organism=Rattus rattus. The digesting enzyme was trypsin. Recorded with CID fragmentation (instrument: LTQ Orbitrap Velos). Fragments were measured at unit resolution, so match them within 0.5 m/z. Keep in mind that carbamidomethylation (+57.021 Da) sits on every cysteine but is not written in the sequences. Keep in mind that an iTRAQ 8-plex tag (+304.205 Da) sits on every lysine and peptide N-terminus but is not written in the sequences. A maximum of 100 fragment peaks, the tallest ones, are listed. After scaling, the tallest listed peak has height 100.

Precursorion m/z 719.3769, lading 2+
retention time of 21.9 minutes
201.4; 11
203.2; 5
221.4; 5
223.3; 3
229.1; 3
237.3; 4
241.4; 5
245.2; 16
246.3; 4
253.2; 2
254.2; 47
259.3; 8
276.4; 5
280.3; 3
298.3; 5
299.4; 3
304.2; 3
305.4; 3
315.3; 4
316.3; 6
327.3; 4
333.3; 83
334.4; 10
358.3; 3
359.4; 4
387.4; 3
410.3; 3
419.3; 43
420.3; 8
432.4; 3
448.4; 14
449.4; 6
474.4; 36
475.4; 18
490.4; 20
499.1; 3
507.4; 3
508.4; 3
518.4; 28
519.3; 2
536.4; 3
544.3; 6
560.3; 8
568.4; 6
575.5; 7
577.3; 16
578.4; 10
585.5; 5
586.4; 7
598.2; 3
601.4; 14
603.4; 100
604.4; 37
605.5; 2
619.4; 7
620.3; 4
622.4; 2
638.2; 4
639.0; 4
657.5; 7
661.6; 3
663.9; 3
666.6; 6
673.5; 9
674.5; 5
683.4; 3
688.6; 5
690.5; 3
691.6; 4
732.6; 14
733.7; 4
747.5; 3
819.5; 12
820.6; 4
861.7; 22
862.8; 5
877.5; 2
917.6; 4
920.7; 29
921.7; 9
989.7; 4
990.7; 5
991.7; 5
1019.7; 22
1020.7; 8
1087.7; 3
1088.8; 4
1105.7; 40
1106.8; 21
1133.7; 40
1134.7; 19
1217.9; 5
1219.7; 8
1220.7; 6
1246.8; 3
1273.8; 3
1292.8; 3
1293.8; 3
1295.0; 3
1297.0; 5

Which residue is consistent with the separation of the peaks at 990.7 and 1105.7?
The distance between the peaks is 115.0, which fits the residue mass of aspartate (D), 115.0.

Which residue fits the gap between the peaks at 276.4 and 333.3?
Peak-to-peak difference 56.9; matches glycine (G), residue mass 57.0.

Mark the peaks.
276.4 y2+ +TR
333.3 y3+ +G
448.4 y4+ +D
577.3 y5+ +E
819.5 y7+ +LE
920.7 y8+ +T
1019.7 y9+ +V
419.3 b1+ +N
518.4 b2+ +V
619.4 b3+ +T
732.6 b4+ +L
861.7 b5+ +E
990.7 b6+ +E
1105.7 b7+ +D
259.3 y2-NH3+
315.3 y3-H2O+
316.3 y3-NH3+
560.3 y5-NH3+
601.4 b3-H2O+
1087.7 b7-H2O+
1088.8 b7-NH3+
1246.8 b9-NH3+
490.4 a2+
420.3 b1+ 13C
449.4 y4+ 13C
519.3 b2+ 13C
620.3 b3+ 13C
733.7 b4+ 13C
820.6 y7+ 13C
862.8 b5+ 13C
921.7 y8+ 13C
1020.7 y9+ 13C
1106.8 b7+ 13C

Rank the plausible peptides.
NVTLEEDGTR - very high, 99%

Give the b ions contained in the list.
b1, b2, b3, b4, b5, b6 and b7.

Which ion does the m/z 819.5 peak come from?
m/z: 819.5 | Ion: y7+ | Description: the last 7 residues (LEEDGTR), charge 1+

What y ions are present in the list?
y2, y3, y4, y5, y7, y8 and y9.

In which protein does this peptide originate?
Neuralized-like protein 4 (Neurl4, D4A198, Rattus norvegicus), residues 925 to 934.